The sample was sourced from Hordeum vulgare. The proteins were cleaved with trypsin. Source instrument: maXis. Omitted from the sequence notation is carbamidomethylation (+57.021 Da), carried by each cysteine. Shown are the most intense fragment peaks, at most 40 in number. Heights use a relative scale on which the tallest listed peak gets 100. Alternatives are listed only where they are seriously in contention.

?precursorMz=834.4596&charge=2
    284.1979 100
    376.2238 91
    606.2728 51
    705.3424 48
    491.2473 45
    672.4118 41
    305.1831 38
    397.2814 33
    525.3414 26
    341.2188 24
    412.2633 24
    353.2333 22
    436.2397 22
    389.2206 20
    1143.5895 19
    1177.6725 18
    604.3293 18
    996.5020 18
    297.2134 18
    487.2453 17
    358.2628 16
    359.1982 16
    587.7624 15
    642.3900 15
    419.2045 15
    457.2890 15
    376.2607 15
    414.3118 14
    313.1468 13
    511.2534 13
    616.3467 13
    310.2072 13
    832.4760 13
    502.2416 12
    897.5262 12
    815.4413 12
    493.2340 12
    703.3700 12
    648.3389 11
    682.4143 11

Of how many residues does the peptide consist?
Its length is 15 residues.

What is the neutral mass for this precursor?
1666.905 Da, which is the difference m/z − 1.00728 multiplied by 2.

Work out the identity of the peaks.
284.1979 is b3, 305.1831 is y3, 341.2188 is internal VLQ, 359.1982 is y4-NH3, 376.2238 is y4, 389.2206 is internal LQF, 397.2814 is b4, 491.2473 is y5, 525.3414 is b5, 606.2728 is y6, 672.4118 is b6, 705.3424 is y7, 996.5020 is y9, 1177.6725 is b10

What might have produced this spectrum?
1) LAVLQFYKVDDATGK: 99%

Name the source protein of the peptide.
Ubiquitin-ribosomal protein eS31z fusion protein (MUB1, P0CG86), residues 100 to 114.

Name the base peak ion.
The signal at m/z 284.1979 is annotated b3: the first 3 residues (LAV), charge 1+.